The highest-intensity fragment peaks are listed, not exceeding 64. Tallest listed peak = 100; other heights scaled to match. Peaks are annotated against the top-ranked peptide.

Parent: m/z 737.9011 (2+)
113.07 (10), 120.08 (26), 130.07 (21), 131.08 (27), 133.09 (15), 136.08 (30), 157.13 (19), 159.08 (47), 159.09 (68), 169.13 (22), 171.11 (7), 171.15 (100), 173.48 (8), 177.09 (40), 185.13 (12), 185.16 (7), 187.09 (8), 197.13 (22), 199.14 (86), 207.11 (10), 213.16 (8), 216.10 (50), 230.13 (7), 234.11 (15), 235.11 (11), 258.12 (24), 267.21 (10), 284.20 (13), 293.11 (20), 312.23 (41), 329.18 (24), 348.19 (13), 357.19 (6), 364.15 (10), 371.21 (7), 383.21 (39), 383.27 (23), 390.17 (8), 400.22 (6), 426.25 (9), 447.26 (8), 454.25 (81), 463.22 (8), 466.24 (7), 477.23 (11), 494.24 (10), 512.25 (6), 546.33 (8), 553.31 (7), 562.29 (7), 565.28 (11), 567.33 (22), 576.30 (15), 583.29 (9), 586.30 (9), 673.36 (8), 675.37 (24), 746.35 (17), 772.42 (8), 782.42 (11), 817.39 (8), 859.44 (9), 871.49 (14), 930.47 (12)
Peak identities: 136.08 (imm. Y), 157.13 (int. LA-CO), 159.08 (y2-H2O), 159.09 (imm. W), 169.13 (int. PV-CO), 171.11 (int. IG), 171.15 (a2), 177.09 (y2), 185.13 (int. LA), 185.16 (int. VL-CO), 197.13 (int. PV), 199.14 (b2), 207.11 (int. AY-CO), 213.16 (int. VL), 216.10 (y3-H2O), 230.13 (int. WA-CO), 234.11 (y3), 235.11 (int. AY), 258.12 (int. WA), 284.20 (int. VLA), 293.11 (int. YE), 312.23 (b3), 329.18 (y4-H2O), 348.19 (int. LAY), 357.19 (int. VWA), 364.15 (int. AYE), 371.21 (int. WAI), 383.21 (int. PVW), 383.27 (b4), 390.17 (int. YEP), 400.22 (y5-H2O), 447.26 (int. VLAY), 454.25 (int. PVWA), 477.23 (int. LAYE), 512.25 (int. EPVW), 546.33 (b5), 567.33 (int. PVWAI), 586.30 (y6-H2O), 675.37 (b6), 772.42 (b7), 782.42 (y8-H2O), 871.49 (b8)
Top candidate: VVLAYEPVWAIGTG - 99%
Theoretical neutral mass: 1473.7868 Da
Bond coverage: 9 of 13
Protein: Triosephosphate isomerase (TPI1, P60174)
Neutral mass: 1473.788 Da
Termini: one end was not made by the enzyme

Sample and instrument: Species sampled: Homo sapiens. Recorded for this sample: strain: SH-SY5Y; material: conditioned culture medium (secretome); genotype: wild type; medium: serum-free RPMI. Proteolysis was carried out with trypsin. Note that the data were acquired on Orbitrap Fusion with HCD fragmentation.